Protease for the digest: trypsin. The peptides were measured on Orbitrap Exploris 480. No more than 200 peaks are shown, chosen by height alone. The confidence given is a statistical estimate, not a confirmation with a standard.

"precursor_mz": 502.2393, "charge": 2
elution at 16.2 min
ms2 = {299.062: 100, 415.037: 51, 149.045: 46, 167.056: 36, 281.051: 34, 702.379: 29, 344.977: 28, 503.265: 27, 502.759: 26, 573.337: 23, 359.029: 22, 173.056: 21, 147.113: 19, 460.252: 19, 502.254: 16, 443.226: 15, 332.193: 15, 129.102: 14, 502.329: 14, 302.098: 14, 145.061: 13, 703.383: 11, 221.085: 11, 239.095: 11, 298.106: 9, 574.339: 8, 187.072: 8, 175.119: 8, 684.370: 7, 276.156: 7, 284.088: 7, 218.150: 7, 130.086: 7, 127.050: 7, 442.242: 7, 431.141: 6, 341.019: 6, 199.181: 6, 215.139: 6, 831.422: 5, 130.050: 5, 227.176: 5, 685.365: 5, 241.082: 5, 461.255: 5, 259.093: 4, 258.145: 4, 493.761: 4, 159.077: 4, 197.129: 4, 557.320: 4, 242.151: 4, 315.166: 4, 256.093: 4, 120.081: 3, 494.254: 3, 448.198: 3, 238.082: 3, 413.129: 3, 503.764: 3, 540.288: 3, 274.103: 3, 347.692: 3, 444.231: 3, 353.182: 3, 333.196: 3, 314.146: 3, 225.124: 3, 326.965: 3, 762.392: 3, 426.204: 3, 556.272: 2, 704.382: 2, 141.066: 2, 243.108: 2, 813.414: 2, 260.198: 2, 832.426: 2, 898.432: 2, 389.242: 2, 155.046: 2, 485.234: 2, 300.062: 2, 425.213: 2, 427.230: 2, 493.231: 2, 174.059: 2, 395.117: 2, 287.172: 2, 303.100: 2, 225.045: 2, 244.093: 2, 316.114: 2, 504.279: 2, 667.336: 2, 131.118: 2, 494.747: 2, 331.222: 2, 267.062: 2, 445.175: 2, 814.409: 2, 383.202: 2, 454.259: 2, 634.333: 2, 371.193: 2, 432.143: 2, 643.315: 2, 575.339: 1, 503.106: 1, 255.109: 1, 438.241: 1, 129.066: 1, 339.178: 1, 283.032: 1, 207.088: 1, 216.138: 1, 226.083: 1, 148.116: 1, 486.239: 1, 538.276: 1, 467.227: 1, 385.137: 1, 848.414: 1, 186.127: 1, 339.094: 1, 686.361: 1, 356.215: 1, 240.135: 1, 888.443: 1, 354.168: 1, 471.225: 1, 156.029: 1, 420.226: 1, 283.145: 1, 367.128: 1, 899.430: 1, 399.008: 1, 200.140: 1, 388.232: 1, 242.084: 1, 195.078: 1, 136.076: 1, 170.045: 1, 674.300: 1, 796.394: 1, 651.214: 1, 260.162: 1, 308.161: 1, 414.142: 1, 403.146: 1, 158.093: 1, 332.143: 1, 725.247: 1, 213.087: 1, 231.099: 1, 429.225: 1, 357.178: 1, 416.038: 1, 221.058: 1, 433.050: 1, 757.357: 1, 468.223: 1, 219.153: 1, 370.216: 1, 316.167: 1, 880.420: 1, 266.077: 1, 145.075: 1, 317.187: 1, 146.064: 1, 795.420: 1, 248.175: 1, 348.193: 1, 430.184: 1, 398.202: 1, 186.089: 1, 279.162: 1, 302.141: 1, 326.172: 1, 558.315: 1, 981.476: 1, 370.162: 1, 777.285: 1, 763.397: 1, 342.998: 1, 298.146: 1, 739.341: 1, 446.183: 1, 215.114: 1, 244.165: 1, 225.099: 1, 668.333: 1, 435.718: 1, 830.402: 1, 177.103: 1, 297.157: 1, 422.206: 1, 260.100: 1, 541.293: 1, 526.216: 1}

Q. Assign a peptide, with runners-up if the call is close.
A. DGEEIQNAK (very strong, 99%)

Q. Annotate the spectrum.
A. 129.102 -> y1-H2O; 130.086 -> y1-NH3; 145.061 -> a2; 146.064 -> a2 isotope; 147.113 -> y1; 148.116 -> y1 isotope; 155.046 -> b2-H2O; 173.056 -> b2; 174.059 -> b2 isotope; 200.140 -> y2-H2O; 218.150 -> y2; 219.153 -> y2 isotope; 274.103 -> a3; 284.088 -> b3-H2O; 287.172 -> y5++; 298.106 -> int(GEE-H2O); 302.098 -> b3; 303.100 -> b3 isotope; 314.146 -> int(QNA); 315.166 -> y3-NH3; 316.114 -> int(GEE); 316.167 -> y3-NH3 isotope; 332.193 -> y3; 333.196 -> y3 isotope; 353.182 -> int(EIQ-H2O); 371.193 -> int(EIQ); 403.146 -> a4; 413.129 -> b4-H2O; 427.230 -> int(IQNA); 431.141 -> b4; 432.143 -> b4 isotope; 435.718 -> y8-H2O++; 442.242 -> y4-H2O; 443.226 -> y4-NH3; 444.231 -> y4-NH3 isotope; 460.252 -> y4; 461.255 -> y4 isotope; 485.234 -> int(EIQN); 486.239 -> int(EIQN) isotope; 493.231 -> p-H2O++; 526.216 -> b5-H2O; 573.337 -> y5; 574.339 -> y5 isotope; 575.339 -> y5 2nd isotope; 684.370 -> y6-H2O; 702.379 -> y6; 703.383 -> y6 isotope; 704.382 -> y6 2nd isotope; 813.414 -> y7-H2O; 831.422 -> y7; 832.426 -> y7 isotope; 888.443 -> y8

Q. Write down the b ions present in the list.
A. b2, b3 and b4.

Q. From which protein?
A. Beta-2-microglobulin (b2m, G9BBW4), residues 61 to 69.

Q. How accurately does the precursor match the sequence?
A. The calculated m/z comes out at 502.2382, for an error of +2.2 ppm.

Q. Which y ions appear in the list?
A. y1, y2, y3, y4, y5, y6, y7 and y8.